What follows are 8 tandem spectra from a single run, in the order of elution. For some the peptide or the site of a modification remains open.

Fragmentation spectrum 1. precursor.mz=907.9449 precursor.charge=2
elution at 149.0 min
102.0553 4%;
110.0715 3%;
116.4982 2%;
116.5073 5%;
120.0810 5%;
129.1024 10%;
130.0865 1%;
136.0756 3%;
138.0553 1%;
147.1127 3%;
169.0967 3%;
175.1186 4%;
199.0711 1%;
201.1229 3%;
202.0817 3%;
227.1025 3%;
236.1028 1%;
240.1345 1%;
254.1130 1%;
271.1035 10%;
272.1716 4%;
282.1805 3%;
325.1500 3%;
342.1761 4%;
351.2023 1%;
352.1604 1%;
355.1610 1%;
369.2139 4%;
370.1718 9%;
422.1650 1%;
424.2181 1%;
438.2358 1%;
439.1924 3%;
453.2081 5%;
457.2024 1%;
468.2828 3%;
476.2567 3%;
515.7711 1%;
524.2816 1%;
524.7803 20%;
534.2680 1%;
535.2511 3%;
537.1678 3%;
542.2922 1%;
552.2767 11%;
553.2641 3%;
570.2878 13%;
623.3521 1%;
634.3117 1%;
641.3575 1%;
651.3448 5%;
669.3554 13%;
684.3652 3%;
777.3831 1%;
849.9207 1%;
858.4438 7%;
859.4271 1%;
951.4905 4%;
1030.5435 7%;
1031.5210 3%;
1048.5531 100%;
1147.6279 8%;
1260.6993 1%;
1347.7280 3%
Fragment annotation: y1 +R = 175.1186; y2 +P = 272.1716; y5 +HTL = 623.3521; y9 = 951.4905; y9^2 = 476.2567; y10 +P = 1048.5531; y10^2 = 524.7803; y11 +V = 1147.6279; y12 +L = 1260.6993; y13 +S = 1347.7280; b2 +SN = 202.0817; y10-H2O = 1030.5435; y10-NH3 = 1031.5210; y10-H2O^2 = 515.7711; b3-H3PO4 = 271.1035; b4-H3PO4 = 370.1718; b5-H3PO4 = 457.2024; b5-H2O = 537.1678; b6-H3PO4 = 570.2878; b7-H3PO4 = 669.3554; internal SL = 201.1229; internal VPPG = 351.2023; imm(H) = 110.0715
Sequence: SNS[+79.9663]VSLVPPGSSHTLPR
Est. probability: 0.80
Competing matches: S[+79.9663]NSVSLVPPGSSHTLPR, probability 0.15
Localization is not certain.

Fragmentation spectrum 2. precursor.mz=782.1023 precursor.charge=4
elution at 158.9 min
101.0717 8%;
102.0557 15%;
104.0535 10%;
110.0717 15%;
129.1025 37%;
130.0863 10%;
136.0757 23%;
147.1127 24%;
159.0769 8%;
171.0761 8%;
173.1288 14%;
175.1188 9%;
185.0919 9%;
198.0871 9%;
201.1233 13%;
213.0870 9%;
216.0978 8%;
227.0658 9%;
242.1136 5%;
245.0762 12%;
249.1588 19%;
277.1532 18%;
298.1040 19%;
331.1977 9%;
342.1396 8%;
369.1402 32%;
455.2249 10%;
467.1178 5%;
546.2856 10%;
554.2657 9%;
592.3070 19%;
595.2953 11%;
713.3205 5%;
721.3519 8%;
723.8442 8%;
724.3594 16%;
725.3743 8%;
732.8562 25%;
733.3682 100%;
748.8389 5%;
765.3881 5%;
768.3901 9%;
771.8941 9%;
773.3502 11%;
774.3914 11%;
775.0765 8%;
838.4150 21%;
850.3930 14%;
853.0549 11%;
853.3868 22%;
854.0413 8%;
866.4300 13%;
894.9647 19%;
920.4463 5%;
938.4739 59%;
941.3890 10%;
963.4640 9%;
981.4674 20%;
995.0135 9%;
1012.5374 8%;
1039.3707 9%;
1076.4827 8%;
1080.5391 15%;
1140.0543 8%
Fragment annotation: y1 +K = 147.1127; y8 = 1012.5374; y13^2 = 838.4150; y14^2 +L = 894.9647; y15^2 +S = 938.4739; y16^2 +I = 995.0135; b2 +TG = 159.0769; y1-H2O = 129.1025; y1-NH3 = 130.0863; y12-H2O^2 = 771.8941; b4-H3PO4 = 342.1396; b5-H3PO4 = 455.2249; b11-H3PO4 = 1039.3707; internal GAS-H2O = 198.0871; internal GAS = 216.0978; imm(Q) = 101.0717; imm(E) = 102.0557; imm(H) = 110.0717; imm(Y) = 136.0757
Sequence: TGS[+79.9663]NIS[+79.9663]GASSDISLDEQYKHQLEETKK
Est. probability: 0.25
Competing matches: TGS[+79.9663]NISGAS[+79.9663]SDISLDEQYKHQLEETKK, probability 0.25; TGS[+79.9663]NISGASS[+79.9663]DISLDEQYKHQLEETKK, probability 0.15; TGSNISGAS[+79.9663]S[+79.9663]DISLDEQYKHQLEETKK, probability 0.05
Localization is not certain.

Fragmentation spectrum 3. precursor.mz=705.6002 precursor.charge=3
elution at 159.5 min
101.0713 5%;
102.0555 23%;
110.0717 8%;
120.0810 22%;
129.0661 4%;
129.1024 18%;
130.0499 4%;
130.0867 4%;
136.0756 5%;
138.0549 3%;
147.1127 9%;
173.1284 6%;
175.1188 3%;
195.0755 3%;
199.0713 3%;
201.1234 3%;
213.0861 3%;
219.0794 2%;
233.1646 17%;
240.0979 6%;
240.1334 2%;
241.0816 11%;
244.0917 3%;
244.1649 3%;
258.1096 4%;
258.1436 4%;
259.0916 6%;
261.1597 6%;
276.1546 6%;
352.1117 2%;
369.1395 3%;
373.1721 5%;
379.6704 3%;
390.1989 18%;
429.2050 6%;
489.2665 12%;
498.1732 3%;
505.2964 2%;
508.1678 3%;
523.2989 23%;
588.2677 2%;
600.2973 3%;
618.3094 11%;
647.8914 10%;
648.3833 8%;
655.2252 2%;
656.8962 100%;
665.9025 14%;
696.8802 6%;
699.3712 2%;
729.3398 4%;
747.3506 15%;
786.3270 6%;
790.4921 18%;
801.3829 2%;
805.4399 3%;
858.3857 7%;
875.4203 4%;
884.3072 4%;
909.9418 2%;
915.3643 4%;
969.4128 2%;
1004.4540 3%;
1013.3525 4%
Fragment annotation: y1 +K = 147.1127; y2 +E = 276.1546; y4 +VN = 489.2665; y5 +E = 618.3094; y6 +E = 747.3506; y8 +EQ = 1004.4540; b2 +FL = 261.1597; b3 +E = 390.1989; y1-H2O = 129.1024; y1-NH3 = 130.0867; y2-H2O = 258.1436; y3-NH3 = 373.1721; y5-H2O = 600.2973; y6-H2O = 729.3398; y7-NH3 = 858.3857; y7-H2O^2 = 429.2050; b5-H3PO4 = 588.2677; b7-H3PO4 = 884.3072; b8-H3PO4 = 1013.3525; a2 = 233.1646; imm(Q) = 101.0713; imm(E) = 102.0555; imm(F) = 120.0810
Sequence: FLET[+79.9663]DS[+79.9663]EEEQEEVNEK
Est. probability: 0.90

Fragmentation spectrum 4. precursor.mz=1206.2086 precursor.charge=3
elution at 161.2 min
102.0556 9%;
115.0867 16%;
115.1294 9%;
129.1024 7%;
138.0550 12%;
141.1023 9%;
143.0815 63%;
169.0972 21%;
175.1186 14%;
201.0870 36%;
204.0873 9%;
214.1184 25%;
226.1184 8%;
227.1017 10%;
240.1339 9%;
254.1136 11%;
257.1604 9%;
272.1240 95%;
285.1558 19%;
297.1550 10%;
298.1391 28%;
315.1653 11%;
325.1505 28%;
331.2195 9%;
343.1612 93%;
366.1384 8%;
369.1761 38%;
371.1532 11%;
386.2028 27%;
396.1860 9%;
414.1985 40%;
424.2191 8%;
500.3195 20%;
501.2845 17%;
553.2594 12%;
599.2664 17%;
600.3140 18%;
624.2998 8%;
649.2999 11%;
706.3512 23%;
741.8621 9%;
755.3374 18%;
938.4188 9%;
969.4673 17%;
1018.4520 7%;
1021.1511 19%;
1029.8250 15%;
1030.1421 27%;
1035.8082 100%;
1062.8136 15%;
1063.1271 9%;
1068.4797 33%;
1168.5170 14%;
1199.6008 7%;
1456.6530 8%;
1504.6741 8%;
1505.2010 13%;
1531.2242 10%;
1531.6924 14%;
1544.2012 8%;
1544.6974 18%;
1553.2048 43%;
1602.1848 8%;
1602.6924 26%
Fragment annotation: y1 +R = 175.1186; y2 +R = 331.2195; y4 +TS[+79.9663] = 599.2664; y11^2 = 649.2999; y13^2 +PD = 755.3374; y18^2 = 1018.4520; b2 +AA = 143.0815; b3 +E = 272.1240; b4 +A = 343.1612; b5 +A = 414.1985; y4-H3PO4 = 501.2845; y11-H3PO4^2 = 600.3140; y13-H3PO4^2 = 706.3512; y14-H3PO4^2 = 741.8621; y18-H3PO4^2 = 969.4673; b3-H2O = 254.1136; b4-H2O = 325.1505; b5-H2O = 396.1860; a2 = 115.0867; a4 = 315.1653; a5 = 386.2028; internal AP-CO = 141.1023; internal AP = 169.0972; internal AE = 201.0870; internal EP = 227.1017; internal AAP = 240.1339; internal QAP = 297.1550; internal EAAP = 369.1761; internal PPTQ = 424.2191; internal PPTQE = 553.2594; internal PPTQEA = 624.2998; imm(E) = 102.0556
Sequence: AAEAAPPTQEAQGETEPTEQAPDALEQAADTS[+79.9663]RR
Est. probability: 0.50
Competing matches: AAEAAPPTQEAQGETEPTEQAPDALEQAADT[+79.9663]SRR, probability 0.40
Localization is not certain.

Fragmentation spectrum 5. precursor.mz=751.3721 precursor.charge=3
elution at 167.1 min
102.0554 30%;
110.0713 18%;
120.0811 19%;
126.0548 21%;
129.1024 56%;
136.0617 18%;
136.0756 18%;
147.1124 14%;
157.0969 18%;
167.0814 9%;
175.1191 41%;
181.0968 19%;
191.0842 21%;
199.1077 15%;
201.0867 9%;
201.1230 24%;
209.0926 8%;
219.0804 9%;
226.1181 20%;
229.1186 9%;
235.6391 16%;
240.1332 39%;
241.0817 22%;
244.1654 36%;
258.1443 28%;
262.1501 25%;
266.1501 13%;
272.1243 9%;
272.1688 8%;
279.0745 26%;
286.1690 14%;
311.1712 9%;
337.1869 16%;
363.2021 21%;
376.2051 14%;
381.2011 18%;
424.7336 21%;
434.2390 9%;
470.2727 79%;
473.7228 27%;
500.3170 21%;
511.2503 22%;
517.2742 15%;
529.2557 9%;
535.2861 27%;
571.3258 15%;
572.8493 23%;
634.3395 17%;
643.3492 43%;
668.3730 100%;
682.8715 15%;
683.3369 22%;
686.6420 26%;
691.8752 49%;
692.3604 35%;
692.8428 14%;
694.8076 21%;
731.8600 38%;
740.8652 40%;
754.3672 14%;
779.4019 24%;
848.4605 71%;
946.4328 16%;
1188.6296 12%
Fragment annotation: y1 +R = 175.1191; y4 +PPT = 470.2727; y4^2 = 235.6391; y5 +T = 571.3258; y5^2 = 286.1690; y6 +P = 668.3730; y8 +PT[+79.9663] = 946.4328; y8^2 = 473.7228; y14^2 = 740.8652; b3 +GSL = 258.1443; b6 +AEA = 529.2557; y7-H3PO4^2 = 376.2051; y8-H3PO4 = 848.4605; y8-H3PO4^2 = 424.7336; y12-H3PO4 = 1188.6296; y13-H3PO4^2 = 643.3492; y13-H2O^2 = 683.3369; y14-H3PO4^2 = 691.8752; y14-H2O^2 = 731.8600; b3-H2O = 240.1332; b4-H2O = 311.1712; b6-H2O = 511.2503; b9-H2O = 754.3672; internal VG-CO = 129.1024; internal VG = 157.0969; internal TP-H2O = 181.0968; internal TP = 199.1077; internal AE = 201.0867; internal SL = 201.1230; internal PPA = 266.1501; internal AEA = 272.1243; internal PT[+79.9663] = 279.0745; internal PPAA = 337.1869; internal PPPA = 363.2021; internal PPPAA = 434.2390; internal PPPAAT = 535.2861; imm(E) = 102.0554
Sequence: GSLAEAVGSPPPAATPT[+79.9663]PTPPTR
Est. probability: 0.99

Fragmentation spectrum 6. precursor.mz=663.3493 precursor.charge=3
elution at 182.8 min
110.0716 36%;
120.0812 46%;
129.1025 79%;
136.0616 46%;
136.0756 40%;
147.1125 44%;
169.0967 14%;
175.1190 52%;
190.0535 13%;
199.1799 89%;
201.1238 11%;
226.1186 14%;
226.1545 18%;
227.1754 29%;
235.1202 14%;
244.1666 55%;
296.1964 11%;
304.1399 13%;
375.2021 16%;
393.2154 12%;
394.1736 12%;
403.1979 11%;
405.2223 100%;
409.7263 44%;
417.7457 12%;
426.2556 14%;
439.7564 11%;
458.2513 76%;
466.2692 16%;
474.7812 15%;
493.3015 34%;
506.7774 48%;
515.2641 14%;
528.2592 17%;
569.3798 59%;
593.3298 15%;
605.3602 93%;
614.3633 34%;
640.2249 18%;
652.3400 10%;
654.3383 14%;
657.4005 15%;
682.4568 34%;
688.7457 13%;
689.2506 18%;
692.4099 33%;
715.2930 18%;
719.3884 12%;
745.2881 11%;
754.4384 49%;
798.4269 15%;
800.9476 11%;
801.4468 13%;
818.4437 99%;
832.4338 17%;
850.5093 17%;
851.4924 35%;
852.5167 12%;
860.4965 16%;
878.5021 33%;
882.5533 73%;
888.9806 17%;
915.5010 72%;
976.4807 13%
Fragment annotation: y1 +K = 147.1125; y3 +M[+15.9949]V = 393.2154; y5 +SL = 593.3298; y7 +PQ = 818.4437; y7^2 = 409.7263; y8 +P = 915.5010; y8^2 = 458.2513; y9^2 +P = 506.7774; b2 +LL = 227.1754; b3 +S[+79.9663] = 394.1736; b8 = 976.4807; y1-H2O = 129.1025; y8-CH4SO = 851.4924; y8-CH4SO^2 = 426.2556; y9-CH4SO^2 = 474.7812; y16-H3PO4^2 = 888.9806; b3-H3PO4 = 296.1964; b8-H3PO4 = 878.5021; b8-H3PO4^2 = 439.7564; a2 = 199.1799
Sequence: LLS[+79.9663]PLRDTPPPQSLM[+15.9949]VK
Est. probability: 0.98

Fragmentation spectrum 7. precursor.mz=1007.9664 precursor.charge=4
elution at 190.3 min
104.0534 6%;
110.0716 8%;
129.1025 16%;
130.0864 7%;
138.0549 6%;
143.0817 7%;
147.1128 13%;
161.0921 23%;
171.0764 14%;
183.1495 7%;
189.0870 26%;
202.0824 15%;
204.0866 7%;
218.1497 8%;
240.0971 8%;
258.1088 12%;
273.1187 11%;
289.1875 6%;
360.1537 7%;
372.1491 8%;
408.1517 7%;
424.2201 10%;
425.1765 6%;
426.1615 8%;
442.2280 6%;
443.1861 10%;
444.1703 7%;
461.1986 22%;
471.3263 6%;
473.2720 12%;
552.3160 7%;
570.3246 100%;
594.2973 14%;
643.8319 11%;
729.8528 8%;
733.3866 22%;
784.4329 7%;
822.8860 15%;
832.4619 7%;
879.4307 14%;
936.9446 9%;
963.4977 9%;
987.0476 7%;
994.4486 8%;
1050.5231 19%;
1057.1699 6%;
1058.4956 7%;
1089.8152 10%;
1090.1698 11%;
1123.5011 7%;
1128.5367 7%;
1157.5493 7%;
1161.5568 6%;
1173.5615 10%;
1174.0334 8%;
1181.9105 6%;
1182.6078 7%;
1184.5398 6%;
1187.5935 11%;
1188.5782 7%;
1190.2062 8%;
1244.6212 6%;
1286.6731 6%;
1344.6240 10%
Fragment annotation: y1 +K = 147.1128; y2 +A = 218.1497; y3 +A = 289.1875; y5 +PS = 473.2720; y6 +P = 570.3246; y7 +Y = 733.3866; y8 +V = 832.4619; y9 +M = 963.4977; y10 +S = 1050.5231; y11 +H = 1187.5935; y11^2 = 594.2973; y12^2 +V = 643.8319; y14^2 +GD = 729.8528; y16^2 +GE = 822.8860; y17^2 +L = 879.4307; y18^2 +D = 936.9446; y19^2 +D = 994.4486; y20^2 +Q = 1058.4956; y33^3 = 1190.2062; b2 +TS = 189.0870; b5 +SNA = 461.1986; y1-H2O = 129.1025; y1-NH3 = 130.0864; y6-H2O = 552.3160; b2-H2O = 171.0764; b3-H2O = 258.1088; b4-H2O = 372.1491; b5-H2O = 443.1861; b5-NH3 = 444.1703; b13-H3PO4 = 1244.6212; a2 = 161.0921; internal AA = 143.0817; internal SN = 202.0824; internal SNA = 273.1187; internal SSNA = 360.1537; internal PPSAA = 424.2201; imm(M) = 104.0534; imm(H) = 110.0716
Sequence: TSSNASTISGRLS[+79.9663]PIMTEQDDLGEGDVHSMVYPPSAAK
Est. probability: 0.65
Competing matches: TSSNASTIS[+79.9663]GRLSPIMTEQDDLGEGDVHSMVYPPSAAK, probability 0.15; TSSNAST[+79.9663]ISGRLSPIMTEQDDLGEGDVHSMVYPPSAAK, probability 0.05
Localization is not certain.

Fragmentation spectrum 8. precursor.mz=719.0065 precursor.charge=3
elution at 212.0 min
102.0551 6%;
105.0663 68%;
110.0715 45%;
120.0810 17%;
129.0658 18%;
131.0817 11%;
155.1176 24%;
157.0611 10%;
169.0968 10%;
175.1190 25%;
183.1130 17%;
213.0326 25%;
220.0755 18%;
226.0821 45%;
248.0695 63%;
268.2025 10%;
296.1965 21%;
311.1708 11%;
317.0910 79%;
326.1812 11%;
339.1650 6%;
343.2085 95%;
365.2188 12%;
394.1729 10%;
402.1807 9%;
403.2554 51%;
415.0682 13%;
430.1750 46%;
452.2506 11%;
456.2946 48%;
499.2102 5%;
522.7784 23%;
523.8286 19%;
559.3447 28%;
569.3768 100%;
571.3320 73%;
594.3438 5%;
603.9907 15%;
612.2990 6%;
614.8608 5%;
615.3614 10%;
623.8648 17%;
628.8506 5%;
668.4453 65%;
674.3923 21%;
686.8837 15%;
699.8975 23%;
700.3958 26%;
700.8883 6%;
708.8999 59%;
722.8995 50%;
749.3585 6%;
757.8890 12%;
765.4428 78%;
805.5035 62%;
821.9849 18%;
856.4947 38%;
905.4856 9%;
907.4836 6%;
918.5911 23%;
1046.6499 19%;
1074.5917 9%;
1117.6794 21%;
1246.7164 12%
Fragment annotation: y1 +R = 175.1190; y3 +PA = 343.2085; y4 +L = 456.2946; y5 +L = 569.3768; y6 +V = 668.4453; y7 +H = 805.5035; y7^2 = 403.2554; y8 +L = 918.5911; y10 +GA = 1046.6499; y10^2 = 523.8286; y11 +A = 1117.6794; y11^2 = 559.3447; y12 +E = 1246.7164; y12^2 = 623.8648; y13^2 +T = 674.3923; y14^2 +S[+79.9663] = 757.8890; b2 +SC[+57.0215] = 248.0695; b3 +S[+79.9663] = 415.0682; y3-NH3 = 326.1812; y12-H2O^2 = 614.8608; y14-H3PO4^2 = 708.8999; y15-H3PO4^2 = 765.4428; y16-H3PO4^2 = 821.9849; y17-H3PO4^2 = 905.4856; b3-H3PO4 = 317.0910; b4-H3PO4 = 430.1750; a2 = 220.0755; internal AG = 129.0658; internal PA = 169.0968; internal S[+79.9663]LL = 394.1729; imm(E) = 102.0551; imm(H) = 110.0715
Sequence: SC[+57.0215]S[+79.9663]LLS[+79.9663]TEAGALHVLLPAR
Est. probability: 0.95

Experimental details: The biological source of the sample is Homo sapiens. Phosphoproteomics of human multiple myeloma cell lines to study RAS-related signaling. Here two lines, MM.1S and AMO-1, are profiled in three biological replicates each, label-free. Recorded for this sample: health: multiple myeloma; strain: AMO-1; extract: phosphopeptide enrichment (Fe3+-IMAC). Protein cleavage by trypsin. Fragmentation by HCD; spectra measured on Q Exactive Plus.